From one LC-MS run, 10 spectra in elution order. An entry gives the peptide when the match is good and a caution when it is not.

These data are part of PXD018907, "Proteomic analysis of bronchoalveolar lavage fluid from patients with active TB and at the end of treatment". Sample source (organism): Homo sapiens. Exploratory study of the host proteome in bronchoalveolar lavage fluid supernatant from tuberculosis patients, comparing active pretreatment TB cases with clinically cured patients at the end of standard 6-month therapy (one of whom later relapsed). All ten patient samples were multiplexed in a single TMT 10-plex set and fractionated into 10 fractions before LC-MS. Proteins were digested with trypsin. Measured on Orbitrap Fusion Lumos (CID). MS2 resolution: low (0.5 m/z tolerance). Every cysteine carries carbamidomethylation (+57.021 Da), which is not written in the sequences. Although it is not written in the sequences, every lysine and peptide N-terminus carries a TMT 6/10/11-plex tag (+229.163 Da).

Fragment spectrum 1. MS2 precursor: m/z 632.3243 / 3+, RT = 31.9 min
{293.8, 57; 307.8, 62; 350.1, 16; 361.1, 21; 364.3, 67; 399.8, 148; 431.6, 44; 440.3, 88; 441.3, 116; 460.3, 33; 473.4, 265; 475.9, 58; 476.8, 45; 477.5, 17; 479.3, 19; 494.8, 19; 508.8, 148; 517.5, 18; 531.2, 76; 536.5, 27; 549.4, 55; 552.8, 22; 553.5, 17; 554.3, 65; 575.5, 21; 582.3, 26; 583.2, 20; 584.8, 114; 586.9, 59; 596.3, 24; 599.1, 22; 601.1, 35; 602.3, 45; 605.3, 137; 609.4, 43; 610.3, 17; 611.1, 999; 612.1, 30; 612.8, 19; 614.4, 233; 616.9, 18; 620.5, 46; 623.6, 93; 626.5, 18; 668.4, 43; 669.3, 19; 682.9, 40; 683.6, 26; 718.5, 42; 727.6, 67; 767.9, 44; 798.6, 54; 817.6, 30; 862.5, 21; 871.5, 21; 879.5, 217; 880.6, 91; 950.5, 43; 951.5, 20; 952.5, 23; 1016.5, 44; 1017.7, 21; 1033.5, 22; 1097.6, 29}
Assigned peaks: [(460.3, "y4+"), (668.4, "y6+"), (879.5, "y8+"), (440.3, "y8++"), (950.5, "y9+"), (475.9, "y9++"), (1097.6, "y10+"), (549.4, "y10++"), (584.8, "y11++"), (727.6, "b4+"), (798.6, "b5+"), (399.8, "b5++"), (473.4, "b6++"), (1016.5, "b7+"), (508.8, "b7++"), (682.9, "b10++"), (718.5, "b11++"), (767.9, "b12++"), (817.6, "b13++"), (605.3, "b9-H2O++"), (614.4, "b3+ or b9++"), (669.3, "y6+ 13C"), (880.6, "y8+ 13C"), (951.5, "y9+ 13C"), (1017.7, "b7+ 13C")]
Best hit: SCHLAM(ox)APNHAVVSR (confident, 99%)
Formula: C76[13C]4H132N25[15N]O23S2; Order not shown by the fragments: S1-L4, P8-N9, S14-R15

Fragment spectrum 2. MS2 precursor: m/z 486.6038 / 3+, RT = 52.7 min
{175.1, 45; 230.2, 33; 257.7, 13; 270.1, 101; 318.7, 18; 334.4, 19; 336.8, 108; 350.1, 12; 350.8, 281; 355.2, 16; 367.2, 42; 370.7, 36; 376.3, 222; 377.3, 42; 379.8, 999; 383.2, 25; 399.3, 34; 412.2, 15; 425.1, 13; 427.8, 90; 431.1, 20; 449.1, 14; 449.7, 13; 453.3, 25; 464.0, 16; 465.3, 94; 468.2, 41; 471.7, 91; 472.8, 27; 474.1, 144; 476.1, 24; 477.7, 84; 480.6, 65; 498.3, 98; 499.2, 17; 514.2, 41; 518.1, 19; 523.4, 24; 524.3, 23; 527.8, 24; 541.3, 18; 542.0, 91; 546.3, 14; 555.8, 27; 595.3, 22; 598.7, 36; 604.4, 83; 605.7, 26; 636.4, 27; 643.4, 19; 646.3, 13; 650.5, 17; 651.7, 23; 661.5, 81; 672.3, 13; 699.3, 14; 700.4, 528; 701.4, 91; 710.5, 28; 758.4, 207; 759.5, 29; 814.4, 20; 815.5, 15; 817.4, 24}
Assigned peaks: [(376.3, "y1+"), (604.4, "y3+"), (661.5, "y4+"), (758.4, "y5+"), (379.8, "y5++"), (367.2, "b1+"), (514.2, "b2+"), (700.4, "b3+"), (350.8, "b3++"), (399.3, "b4++"), (427.8, "b5++"), (542.0, "b7++"), (370.7, "y5-H2O++"), (377.3, "y1+ 13C"), (701.4, "b3+ 13C"), (759.5, "y5+ 13C")]
Best hit: HM(ox)WPGDIK (confident, 98%)
Formula: C61[13C]8H106N14[15N]2O16S; Order not shown by the fragments: D6-I7

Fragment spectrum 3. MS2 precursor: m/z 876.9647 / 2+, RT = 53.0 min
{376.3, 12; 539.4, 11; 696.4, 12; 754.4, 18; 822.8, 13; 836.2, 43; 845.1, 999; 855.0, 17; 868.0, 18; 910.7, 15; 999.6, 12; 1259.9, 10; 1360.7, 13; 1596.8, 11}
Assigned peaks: [(376.3, "y1+"), (539.4, "y2+"), (754.4, "y4+"), (696.4, "b4+"), (999.6, "b7+"), (836.2, "y5-NH3+")]
Best hit: YTTTM(ox)GVNTYK (probable, 90%)
Formula: C72[13C]8H127N15[15N]2O24S; Order not shown by the fragments: Y1-T4, M5-V7, N8-T9

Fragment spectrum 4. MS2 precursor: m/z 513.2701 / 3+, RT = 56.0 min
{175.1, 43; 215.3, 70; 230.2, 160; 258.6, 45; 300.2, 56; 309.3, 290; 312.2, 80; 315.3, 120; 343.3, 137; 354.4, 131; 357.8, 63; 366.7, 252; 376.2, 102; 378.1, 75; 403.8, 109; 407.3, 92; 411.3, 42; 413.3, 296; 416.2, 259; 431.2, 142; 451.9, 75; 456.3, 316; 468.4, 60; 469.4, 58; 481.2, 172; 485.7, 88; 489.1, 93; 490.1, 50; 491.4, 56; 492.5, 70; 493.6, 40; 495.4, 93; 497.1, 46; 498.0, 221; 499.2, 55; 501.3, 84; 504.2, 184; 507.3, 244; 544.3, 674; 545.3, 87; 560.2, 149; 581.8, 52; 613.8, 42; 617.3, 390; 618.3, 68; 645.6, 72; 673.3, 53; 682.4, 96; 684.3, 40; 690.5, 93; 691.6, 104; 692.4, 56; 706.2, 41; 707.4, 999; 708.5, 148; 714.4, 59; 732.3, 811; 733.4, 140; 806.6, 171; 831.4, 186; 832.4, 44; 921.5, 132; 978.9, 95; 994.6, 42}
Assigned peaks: [(175.1, "y1+"), (312.2, "y2+"), (413.3, "y3+"), (560.2, "y4+"), (617.3, "y5+"), (309.3, "y5++"), (921.5, "b6+"), (613.8, "b9++"), (682.4, "b10++"), (300.2, "y5-H2O++"), (714.4, "y6-NH3+"), (673.3, "b10-H2O++"), (507.3, "parent-H2O+++"), (618.3, "y5+ 13C")]
Best hit: DSLYVNGFTHR (confident, 99%)
Formula: C66[13C]4H105N18[15N]O20; Order not shown by the fragments: D1-N6

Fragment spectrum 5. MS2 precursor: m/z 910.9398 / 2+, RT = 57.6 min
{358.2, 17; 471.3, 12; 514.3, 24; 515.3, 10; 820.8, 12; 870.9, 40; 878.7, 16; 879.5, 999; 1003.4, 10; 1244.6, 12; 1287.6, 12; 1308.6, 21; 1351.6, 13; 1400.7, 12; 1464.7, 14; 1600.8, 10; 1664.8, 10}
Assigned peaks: [(514.3, "y5+"), (358.2, "b1+"), (471.3, "b2+"), (515.3, "y5+ 13C")]
Best hit: QLGCGWAM(ox)SAPGNAR (possible, 60%)

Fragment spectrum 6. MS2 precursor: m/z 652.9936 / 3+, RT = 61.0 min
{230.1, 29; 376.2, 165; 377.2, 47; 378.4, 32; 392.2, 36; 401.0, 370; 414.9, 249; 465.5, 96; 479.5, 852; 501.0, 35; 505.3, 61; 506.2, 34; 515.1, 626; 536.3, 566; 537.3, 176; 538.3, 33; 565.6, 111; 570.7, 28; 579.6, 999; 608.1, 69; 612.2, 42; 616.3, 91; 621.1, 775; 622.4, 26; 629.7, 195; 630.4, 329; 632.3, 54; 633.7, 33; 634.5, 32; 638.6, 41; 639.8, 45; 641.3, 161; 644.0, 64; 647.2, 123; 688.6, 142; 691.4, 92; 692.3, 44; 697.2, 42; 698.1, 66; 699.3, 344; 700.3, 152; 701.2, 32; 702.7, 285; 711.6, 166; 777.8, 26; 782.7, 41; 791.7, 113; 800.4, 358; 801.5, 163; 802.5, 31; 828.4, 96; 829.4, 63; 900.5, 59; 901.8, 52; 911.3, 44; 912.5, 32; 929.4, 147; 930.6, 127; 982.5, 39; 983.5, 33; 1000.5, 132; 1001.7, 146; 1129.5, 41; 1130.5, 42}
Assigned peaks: [(376.2, "y1+"), (536.3, "y2+"), (699.3, "y3+"), (800.4, "y4+"), (401.0, "y4++"), (929.4, "y5+"), (465.5, "y5++"), (1000.5, "y6+"), (501.0, "y6++"), (1129.5, "y7+"), (565.6, "y7++"), (633.7, "y8++"), (505.3, "b2+"), (691.4, "b3+"), (828.4, "b4+"), (414.9, "b4++"), (479.5, "b5++"), (515.1, "b6++"), (579.6, "b7++"), (629.7, "b8++"), (711.6, "b9++"), (791.7, "b10++"), (647.2, "parent-H2O+++"), (537.3, "y2+ 13C"), (692.3, "b3+ 13C"), (700.3, "y3+ 13C"), (801.5, "y4+ 13C"), (829.4, "b4+ 13C")]
Best hit: FQWHEAETYCK (confident, 99%)
Formula: C84[13C]8H131N19[15N]2O24S; Order not shown by the fragments: F1-Q2

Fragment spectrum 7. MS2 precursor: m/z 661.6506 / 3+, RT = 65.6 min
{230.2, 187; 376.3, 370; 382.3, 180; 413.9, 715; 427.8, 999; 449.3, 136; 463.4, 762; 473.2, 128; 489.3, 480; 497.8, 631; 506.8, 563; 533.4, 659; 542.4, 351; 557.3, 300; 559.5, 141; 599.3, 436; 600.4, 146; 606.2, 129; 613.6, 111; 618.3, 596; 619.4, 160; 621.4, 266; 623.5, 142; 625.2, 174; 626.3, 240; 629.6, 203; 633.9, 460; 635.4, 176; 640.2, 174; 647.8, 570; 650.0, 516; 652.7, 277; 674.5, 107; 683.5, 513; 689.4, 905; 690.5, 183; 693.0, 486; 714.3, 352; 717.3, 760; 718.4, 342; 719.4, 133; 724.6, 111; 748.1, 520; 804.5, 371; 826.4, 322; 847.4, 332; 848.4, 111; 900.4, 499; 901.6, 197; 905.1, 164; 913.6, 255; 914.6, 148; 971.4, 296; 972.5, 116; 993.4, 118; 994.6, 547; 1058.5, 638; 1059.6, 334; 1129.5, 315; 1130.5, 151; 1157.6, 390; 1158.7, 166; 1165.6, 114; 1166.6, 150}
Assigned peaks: [(599.3, "y4+"), (714.3, "y5+"), (900.4, "y6+"), (971.4, "y7+"), (1058.5, "y8+"), (1129.5, "y9+"), (633.9, "y10++"), (557.3, "b3+"), (717.3, "b4+"), (427.8, "b5++"), (463.4, "b6++"), (506.8, "b7++"), (542.4, "b8++"), (635.4, "b9++"), (693.0, "b10++"), (905.1, "b13++"), (626.3, "b9-H2O++"), (600.4, "y4+ 13C"), (718.4, "b4+ 13C"), (901.6, "y6+ 13C"), (972.5, "y7+ 13C"), (1059.6, "y8+ 13C"), (1130.5, "y9+ 13C")]
Best hit: EVVCHASAWDFYNR (confident, 99%)
Formula: C86[13C]4H128N23[15N]O25S; Order not shown by the fragments: E1-V3, F11-N13

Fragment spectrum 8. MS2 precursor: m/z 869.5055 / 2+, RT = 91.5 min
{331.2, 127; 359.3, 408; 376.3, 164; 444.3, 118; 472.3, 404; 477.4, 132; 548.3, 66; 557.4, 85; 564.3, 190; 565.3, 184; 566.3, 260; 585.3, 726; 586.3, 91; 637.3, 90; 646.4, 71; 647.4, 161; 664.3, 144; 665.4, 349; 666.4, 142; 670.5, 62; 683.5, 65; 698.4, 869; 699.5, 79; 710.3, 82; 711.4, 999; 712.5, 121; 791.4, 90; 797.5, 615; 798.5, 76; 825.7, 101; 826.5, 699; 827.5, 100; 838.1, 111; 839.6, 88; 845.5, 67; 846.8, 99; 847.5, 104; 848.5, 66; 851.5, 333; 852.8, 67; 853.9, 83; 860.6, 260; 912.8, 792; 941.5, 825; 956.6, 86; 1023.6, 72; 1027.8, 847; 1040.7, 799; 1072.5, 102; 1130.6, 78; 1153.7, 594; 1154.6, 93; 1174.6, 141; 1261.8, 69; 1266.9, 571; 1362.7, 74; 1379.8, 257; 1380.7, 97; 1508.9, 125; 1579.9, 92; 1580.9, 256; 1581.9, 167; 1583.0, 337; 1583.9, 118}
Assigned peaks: [(376.3, "y1+"), (477.4, "y2+"), (564.3, "y3+"), (711.4, "y4+"), (826.5, "y5+"), (941.5, "y6+"), (1040.7, "y7+"), (1153.7, "y8+"), (1266.9, "y9+"), (1379.8, "y10+"), (359.3, "b1+"), (472.3, "b2+"), (585.3, "b3+"), (698.4, "b4+"), (797.5, "b5+"), (912.8, "b6+"), (1027.8, "b7+"), (1174.6, "b8+"), (1261.8, "b9+"), (1023.6, "y7-NH3+"), (331.2, "a1+"), (444.3, "a2+"), (557.4, "a3+"), (670.5, "a4+"), (860.6, "parent-H2O++"), (586.3, "b3+ 13C"), (699.5, "b4+ 13C"), (712.5, "y4+ 13C"), (798.5, "b5+ 13C"), (827.5, "y5+ 13C"), (1154.6, "y8+ 13C"), (1380.7, "y10+ 13C")]
Best hit: EILLVDDFSTK (confident, 99%)
Formula: C74[13C]8H134N14[15N]2O24; Order not shown by the fragments: none

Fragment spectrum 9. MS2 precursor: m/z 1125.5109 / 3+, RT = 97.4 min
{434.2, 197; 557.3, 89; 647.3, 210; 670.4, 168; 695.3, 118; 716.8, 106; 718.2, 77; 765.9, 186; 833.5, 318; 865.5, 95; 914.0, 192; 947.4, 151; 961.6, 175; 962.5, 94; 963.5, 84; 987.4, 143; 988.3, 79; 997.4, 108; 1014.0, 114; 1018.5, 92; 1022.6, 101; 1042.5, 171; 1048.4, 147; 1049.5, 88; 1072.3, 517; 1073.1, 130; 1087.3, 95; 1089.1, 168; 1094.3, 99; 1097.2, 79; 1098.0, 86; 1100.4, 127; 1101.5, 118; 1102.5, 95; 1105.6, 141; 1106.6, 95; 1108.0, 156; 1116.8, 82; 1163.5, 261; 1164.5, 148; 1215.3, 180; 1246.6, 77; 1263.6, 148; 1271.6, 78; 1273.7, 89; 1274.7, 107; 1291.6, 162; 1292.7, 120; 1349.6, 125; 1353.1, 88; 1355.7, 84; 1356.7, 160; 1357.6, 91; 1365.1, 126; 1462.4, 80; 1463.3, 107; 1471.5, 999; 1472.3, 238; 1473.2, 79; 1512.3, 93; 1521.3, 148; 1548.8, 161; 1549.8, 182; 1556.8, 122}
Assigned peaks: [(434.2, "y3+"), (647.3, "y5+"), (718.2, "y6+"), (947.4, "y8+"), (1048.4, "y9+"), (1163.5, "y10+"), (1349.6, "y11+"), (914.0, "y15++"), (1014.0, "y17++"), (1042.5, "y18++"), (1353.1, "y23++"), (557.3, "b3+"), (670.4, "b4+"), (961.6, "b6+"), (1018.5, "b7+"), (1105.6, "b8+"), (1291.6, "b9+"), (1548.8, "b12+"), (1365.1, "b22++"), (1471.5, "b24++"), (1273.7, "b9-H2O+"), (1274.7, "b9-NH3+"), (1355.7, "b22-H2O++"), (833.5, "b5+ or y7+"), (962.5, "b6+ 13C"), (1049.5, "y9+ 13C"), (1164.5, "y10+ 13C"), (1292.7, "b9+ 13C"), (1549.8, "b12+ 13C")]
Best hit: VEVLYQGSWGTVCDDSWDTNDANVVCR (confident, 99%)
Formula: C141[13C]4H217N38[15N]O50S2; Order not shown by the fragments: V1-V3, Y5-Q6, T11-V12, C13-S16, N20-D21, N23-V24, V25-R27

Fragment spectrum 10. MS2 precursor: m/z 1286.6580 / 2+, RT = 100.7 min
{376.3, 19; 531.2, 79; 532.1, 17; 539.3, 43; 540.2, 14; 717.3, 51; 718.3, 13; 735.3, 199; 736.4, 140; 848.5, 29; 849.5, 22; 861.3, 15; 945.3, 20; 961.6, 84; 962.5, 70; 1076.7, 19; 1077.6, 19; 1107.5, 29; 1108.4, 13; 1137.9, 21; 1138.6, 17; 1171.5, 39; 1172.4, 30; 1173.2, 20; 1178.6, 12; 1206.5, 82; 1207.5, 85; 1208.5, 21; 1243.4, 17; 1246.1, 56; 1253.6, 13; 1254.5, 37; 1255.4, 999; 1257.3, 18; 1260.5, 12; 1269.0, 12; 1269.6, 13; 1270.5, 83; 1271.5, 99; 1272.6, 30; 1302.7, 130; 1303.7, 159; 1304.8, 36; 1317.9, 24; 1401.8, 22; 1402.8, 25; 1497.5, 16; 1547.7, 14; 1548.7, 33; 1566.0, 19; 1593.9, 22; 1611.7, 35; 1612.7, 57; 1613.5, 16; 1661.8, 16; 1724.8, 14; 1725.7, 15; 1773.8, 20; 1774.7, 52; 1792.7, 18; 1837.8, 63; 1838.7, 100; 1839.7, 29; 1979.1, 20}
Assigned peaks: [(376.3, "y1+"), (539.3, "y2+"), (735.3, "y4+"), (848.5, "y5+"), (961.6, "y6+"), (1076.7, "y7+"), (1302.7, "y9+"), (1401.8, "y10+"), (531.2, "b2+"), (717.3, "b4+"), (861.3, "b6+"), (1171.5, "b8+"), (1270.5, "b9+"), (1611.7, "b12+"), (1724.8, "b13+"), (1837.8, "b14+"), (532.1, "b2+ 13C"), (540.2, "y2+ 13C"), (1172.4, "b8+ 13C"), (1725.7, "b13+ 13C")]
Best hit: WDGEGSM(ox)YVPEDLLPVYK (confident, 99%)
Formula: C113[13C]8H180N22[15N]2O35S; Order not shown by the fragments: W1-D2, G3-E4, G5-S6, M7-Y8, P10-E11, P15-V16